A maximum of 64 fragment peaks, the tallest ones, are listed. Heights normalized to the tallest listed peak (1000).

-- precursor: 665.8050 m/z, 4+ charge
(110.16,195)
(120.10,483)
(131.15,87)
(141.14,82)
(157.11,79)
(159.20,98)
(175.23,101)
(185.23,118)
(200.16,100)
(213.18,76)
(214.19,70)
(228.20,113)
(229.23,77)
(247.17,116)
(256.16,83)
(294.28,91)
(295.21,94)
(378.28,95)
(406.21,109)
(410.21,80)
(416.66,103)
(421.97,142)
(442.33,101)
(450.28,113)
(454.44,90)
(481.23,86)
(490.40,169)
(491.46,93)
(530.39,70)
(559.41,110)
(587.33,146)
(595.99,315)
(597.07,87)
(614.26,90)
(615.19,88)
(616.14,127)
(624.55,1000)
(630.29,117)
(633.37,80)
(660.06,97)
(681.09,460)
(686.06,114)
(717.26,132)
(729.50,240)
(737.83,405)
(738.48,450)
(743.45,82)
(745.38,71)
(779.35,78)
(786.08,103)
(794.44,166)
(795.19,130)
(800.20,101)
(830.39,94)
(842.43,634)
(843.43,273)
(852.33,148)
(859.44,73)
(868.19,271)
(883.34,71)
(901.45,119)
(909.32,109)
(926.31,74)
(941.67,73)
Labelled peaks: H immonium at 110.16; F immonium at 120.10; a2 at 131.15; b2-H2O at 141.14; y1-H2O at 157.11; b2 at 159.20; y1 at 175.23; b3-H2O at 256.16; y5++ at 294.28; y8++ at 421.97; y4 at 450.28; y13+++ at 454.44; y9++ at 490.40; y5 at 587.33; y11++ at 595.99; b6-H2O at 614.26; y12++ at 624.55; y13++ at 681.09; y14++ or b20+++ at 737.83; y7 at 745.38; b7 at 779.35; y15++ at 794.44; y8 at 842.43; y8 iso1 at 843.43; y16++ at 868.19; b8-NH3 at 909.32; b8 at 926.31; y17++ at 941.67
Peptide call: GTDNEDFM[Oxidation]FLNLGPNHPSAHGAFR (99%)
PTMs: oxidation on M8
Theoretical neutral mass: 2659.1874 Da

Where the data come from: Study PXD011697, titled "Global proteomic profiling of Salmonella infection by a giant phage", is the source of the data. The sample originates from Salmonella phage SPN3US. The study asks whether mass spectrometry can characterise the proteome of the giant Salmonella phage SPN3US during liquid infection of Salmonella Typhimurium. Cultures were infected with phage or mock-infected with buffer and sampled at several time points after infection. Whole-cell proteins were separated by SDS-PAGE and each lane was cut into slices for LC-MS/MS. Experimental condition: material: cells; medium: M9CA medium with glucose. Proteolysis: trypsin. The measurements were made on Orbitrap Fusion Lumos. MS2 resolution: low (0.5 m/z tolerance).